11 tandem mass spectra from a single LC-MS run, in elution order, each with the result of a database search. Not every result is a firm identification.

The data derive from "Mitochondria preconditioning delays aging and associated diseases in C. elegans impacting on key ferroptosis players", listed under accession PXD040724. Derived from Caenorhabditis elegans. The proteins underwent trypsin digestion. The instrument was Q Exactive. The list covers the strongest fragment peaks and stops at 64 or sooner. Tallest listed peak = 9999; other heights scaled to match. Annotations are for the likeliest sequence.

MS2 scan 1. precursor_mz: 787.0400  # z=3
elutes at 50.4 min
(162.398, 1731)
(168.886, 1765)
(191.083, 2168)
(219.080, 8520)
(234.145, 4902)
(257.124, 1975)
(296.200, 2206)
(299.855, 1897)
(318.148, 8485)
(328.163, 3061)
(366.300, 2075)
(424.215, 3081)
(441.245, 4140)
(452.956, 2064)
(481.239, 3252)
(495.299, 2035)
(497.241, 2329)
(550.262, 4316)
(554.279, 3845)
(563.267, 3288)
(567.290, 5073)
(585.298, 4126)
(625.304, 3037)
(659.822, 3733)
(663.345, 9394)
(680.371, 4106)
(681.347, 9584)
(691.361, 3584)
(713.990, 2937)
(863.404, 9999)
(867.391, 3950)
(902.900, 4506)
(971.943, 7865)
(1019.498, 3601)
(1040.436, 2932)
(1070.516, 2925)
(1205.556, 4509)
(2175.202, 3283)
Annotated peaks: 191.083: a2, 219.080: b2, 234.145: y2, 257.124: AGQ internal, 318.148: b3, 554.279: b5, 563.267: y5, 625.304: b6, 659.822: y13^2, 691.361: y6, 863.404: y8, 867.391: y17^2, 902.900: y18^2, 1019.498: y10, 1040.436: b10, 1070.516: y21^2, 1205.556: y12
Likeliest peptide: SMVVHAGQDDLGEGVGDKAEESK with an M+1 precursor
Assignment confidence: 99%
Competing matches: none
Calculated monoisotopic mass: 2357.0805 Da
Residues whose order the peaks leave open: S1-M2, V4-H5, G7-D10, G12-E13, G14-V15, G16-D17, A19-E21, S22-K23

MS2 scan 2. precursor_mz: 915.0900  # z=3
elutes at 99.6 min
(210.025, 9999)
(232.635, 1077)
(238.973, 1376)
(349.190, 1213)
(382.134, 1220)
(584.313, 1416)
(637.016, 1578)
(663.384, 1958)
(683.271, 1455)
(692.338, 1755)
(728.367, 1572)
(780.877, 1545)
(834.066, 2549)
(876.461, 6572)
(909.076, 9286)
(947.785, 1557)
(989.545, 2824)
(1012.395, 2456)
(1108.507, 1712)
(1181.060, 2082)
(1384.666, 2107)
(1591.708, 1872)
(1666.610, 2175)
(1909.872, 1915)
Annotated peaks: 349.190: y3, 382.134: b3, 692.338: y12^2, 876.461: y8, 909.076: parent-NH3^3, 989.545: y9, 1012.395: b9, 1181.060: y21^2
Likeliest peptide: EDHSDVSNQLYAC[Carbamidomethyl]YAIGKDVQAMK with an M+1 precursor
Assignment confidence: 90%
Competing matches: none
Calculated monoisotopic mass: 2741.2425 Da
Residues whose order the peaks leave open: E1-H3, S4-Q9, L10-A12, C13-A15, G17-Q21, A22-K24

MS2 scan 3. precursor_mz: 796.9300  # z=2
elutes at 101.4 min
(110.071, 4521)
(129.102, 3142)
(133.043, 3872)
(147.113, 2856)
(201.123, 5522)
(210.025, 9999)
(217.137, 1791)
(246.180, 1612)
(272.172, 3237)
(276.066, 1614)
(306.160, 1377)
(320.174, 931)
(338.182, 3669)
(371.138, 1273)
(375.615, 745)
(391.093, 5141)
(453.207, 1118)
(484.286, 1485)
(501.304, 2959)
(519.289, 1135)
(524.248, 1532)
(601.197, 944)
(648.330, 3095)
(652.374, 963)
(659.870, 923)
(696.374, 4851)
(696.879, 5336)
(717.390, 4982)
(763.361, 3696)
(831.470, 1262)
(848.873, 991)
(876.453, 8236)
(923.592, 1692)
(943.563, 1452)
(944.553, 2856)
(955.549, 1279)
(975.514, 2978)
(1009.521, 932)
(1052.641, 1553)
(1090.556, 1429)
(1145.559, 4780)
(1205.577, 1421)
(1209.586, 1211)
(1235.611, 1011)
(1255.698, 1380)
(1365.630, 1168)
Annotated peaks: 110.071: imm H, 129.102: y1-H2O, 133.043: imm C(cam), 147.113: y1, 201.123: b2, 246.180: y2, 320.174: b3-H2O, 338.182: b3, 453.207: b4, 484.286: y4, 524.248: b5, 696.374: y12^2, 696.879: y12^2 isotope, 955.549: y8, 1009.521: b9, 1090.556: b10-H2O
Likeliest peptide: SLHDALC[Carbamidomethyl]VLVTHVK with an M+1 precursor
Assignment confidence: 99%
Competing matches: none
Calculated monoisotopic mass: 1590.8552 Da
Residues whose order the peaks leave open: S1-L2, C7-L9, T11-H12

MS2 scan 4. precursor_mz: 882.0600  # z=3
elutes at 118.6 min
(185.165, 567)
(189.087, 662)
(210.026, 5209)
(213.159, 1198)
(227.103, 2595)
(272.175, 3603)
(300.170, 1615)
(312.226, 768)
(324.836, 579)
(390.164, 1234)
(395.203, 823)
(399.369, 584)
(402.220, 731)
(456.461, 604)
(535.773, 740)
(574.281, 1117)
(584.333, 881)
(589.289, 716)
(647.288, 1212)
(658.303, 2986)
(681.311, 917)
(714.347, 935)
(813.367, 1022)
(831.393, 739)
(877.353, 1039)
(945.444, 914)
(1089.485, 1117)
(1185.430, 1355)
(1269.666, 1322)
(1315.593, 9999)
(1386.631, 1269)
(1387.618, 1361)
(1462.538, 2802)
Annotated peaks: 189.087: b2, 390.164: PEY internal, 395.203: y3, 647.288: y5, 658.303: y11^2, 877.353: y7, 1089.485: y9, 1315.593: y11, 1386.631: y12
Likeliest peptide: TSTFC[Carbamidomethyl]GTPEYLAPEVLDDHDYGR with an M+1 precursor
Assignment confidence: 90%
Competing matches: none
Calculated monoisotopic mass: 2642.1595 Da
Residues whose order the peaks leave open: T1-S2, T3-L11, P13-E14, V15-L16, H19-D20, Y21-R23

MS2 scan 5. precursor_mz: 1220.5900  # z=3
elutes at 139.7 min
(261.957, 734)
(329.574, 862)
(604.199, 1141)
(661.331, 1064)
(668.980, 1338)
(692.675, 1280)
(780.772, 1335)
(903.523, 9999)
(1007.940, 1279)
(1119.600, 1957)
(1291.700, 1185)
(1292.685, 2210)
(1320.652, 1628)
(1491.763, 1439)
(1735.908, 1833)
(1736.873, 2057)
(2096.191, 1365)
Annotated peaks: 903.523: y9, 1119.600: y11, 1291.700: y13, 1320.652: b13, 1491.763: y15, 1735.908: y17
Likeliest peptide: GFISKDSVC[Carbamidomethyl]VAGVC[Carbamidomethyl]AEDQPFAEATSEPGITFVAAK with an M+1 precursor
Assignment confidence: 60%
Competing matches: none

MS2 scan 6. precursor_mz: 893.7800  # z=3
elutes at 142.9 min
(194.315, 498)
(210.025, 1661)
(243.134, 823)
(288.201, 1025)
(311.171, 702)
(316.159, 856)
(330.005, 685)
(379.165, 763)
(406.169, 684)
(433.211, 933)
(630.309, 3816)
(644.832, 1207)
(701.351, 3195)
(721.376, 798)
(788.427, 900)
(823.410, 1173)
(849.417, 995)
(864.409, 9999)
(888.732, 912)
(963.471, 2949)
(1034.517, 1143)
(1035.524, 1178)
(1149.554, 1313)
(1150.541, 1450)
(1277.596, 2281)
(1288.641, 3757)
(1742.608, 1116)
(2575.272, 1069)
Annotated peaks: 243.134: IE internal, 406.169: b3, 630.309: y5, 644.832: b10^2, 701.351: y6, 721.376: b12-NH3^2, 788.427: b6, 849.417: b15-H2O^2, 864.409: y7, 963.471: y8, 1034.517: y9, 1035.524: y9 isotope, 1149.554: y10, 1277.596: y12, 1288.641: b10
Likeliest peptide: YNQLLRIEEELGADAVYAGHNFR with an M+1 precursor
Assignment confidence: 90%
Competing matches: none
Calculated monoisotopic mass: 2677.3249 Da
Residues whose order the peaks leave open: Y1-Q3, L4-R6, I7-E10, G12-A13, G19-R23

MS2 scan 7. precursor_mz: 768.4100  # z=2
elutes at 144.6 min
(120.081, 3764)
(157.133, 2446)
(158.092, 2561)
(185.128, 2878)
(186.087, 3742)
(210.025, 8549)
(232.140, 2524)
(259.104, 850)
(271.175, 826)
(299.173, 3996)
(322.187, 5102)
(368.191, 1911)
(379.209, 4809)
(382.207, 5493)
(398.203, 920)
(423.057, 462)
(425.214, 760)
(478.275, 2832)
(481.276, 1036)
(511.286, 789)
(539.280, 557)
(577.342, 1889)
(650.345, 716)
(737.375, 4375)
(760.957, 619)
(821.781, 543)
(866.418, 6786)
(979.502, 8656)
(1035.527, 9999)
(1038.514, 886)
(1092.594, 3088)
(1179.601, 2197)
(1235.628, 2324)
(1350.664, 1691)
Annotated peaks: 120.081: imm F, 157.133: a2, 158.092: y1-NH3, 185.128: b2, 232.140: y2, 259.104: GNS internal, 379.209: y3, 425.214: b5-H2O, 478.275: y4, 539.280: b6-NH3, 577.342: y5, 737.375: y6, 866.418: y7, 979.502: y8, 1092.594: y9
Likeliest peptide: LAGNSLLEC[Carbamidomethyl]VVFGR with an M+1 precursor
Assignment confidence: 99%
Competing matches: none
Calculated monoisotopic mass: 1533.7973 Da
Residues whose order the peaks leave open: L1-A2, G3-S5, G13-R14

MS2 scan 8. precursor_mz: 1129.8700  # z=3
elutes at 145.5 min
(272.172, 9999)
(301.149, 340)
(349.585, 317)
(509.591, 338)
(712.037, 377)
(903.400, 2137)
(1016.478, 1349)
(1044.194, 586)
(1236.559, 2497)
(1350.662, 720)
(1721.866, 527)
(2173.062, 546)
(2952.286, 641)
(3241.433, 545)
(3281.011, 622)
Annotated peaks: 272.172: y2, 301.149: b3, 903.400: y7, 1016.478: y8, 1236.559: y10
Likeliest peptide: SNVTESQSGEMLKESSLETLGYIC[Carbamidomethyl]QDIDPR with an M+1 precursor
Assignment confidence: 55%
Competing matches: none

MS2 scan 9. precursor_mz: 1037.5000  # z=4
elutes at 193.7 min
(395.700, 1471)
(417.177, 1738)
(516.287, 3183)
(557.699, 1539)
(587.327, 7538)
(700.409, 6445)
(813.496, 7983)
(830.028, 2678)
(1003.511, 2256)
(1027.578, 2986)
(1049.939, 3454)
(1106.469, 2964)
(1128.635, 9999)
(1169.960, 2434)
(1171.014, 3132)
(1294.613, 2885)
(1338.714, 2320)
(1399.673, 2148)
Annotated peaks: 516.287: y4, 587.327: y5, 700.409: y6, 813.496: y7, 1027.578: y9, 1049.939: b18^2, 1106.469: b19^2, 1128.635: y10
Likeliest peptide: SANKEIYC[Carbamidomethyl]HMTC[Carbamidomethyl]ATDTTNIQFVFDAVTDVIIANNLR with an M+1 precursor
Assignment confidence: 55%
Competing matches: none

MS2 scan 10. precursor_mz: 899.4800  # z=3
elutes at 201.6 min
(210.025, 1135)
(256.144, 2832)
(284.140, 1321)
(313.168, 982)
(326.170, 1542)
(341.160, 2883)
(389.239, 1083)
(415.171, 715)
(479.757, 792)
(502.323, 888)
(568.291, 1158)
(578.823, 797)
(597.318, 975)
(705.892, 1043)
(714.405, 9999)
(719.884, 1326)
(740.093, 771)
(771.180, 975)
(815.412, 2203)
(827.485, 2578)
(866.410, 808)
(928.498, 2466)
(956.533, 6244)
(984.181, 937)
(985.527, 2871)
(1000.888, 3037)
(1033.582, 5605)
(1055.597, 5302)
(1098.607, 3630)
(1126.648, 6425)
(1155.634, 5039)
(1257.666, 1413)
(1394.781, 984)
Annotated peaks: 256.144: PW-CO internal, 284.140: PW internal, 326.170: IPD internal, 341.160: GPW internal, 389.239: y3, 502.323: y4, 597.318: b6, 714.405: y6, 719.884: b14^2, 815.412: b8, 827.485: y7, 928.498: b9, 956.533: y8, 985.527: b10, 1055.597: y9, 1098.607: b11, 1126.648: y10, 1155.634: b12, 1257.666: y11
Likeliest peptide: FGIAHAFALGLGPWMAVEIPDLIEK with an M+1 precursor
Assignment confidence: 99%
Competing matches: none
Calculated monoisotopic mass: 2694.4244 Da
Residues whose order the peaks leave open: F1-A6, F7-A8, P13-W14, P20-D21, I23-K25

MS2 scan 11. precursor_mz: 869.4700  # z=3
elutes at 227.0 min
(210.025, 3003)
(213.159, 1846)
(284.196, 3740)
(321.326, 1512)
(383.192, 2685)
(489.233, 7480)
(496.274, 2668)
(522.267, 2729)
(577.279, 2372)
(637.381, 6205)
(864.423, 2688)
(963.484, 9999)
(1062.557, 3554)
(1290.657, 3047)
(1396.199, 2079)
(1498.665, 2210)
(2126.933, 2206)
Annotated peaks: 213.159: b2, 284.196: b3, 383.192: PADV internal, 489.233: PYLD internal, 496.274: PADVI internal, 522.267: y4, 864.423: y7, 963.484: y8, 1062.557: y9, 1290.657: y11
Likeliest peptide: VIAYPADVIPYLDIVVNEVFAER with an M+1 precursor
Assignment confidence: 90%
Competing matches: none
Calculated monoisotopic mass: 2604.3839 Da
Residues whose order the peaks leave open: V1-I2, Y4-L12, D13-I14, N17-V19, F20-R23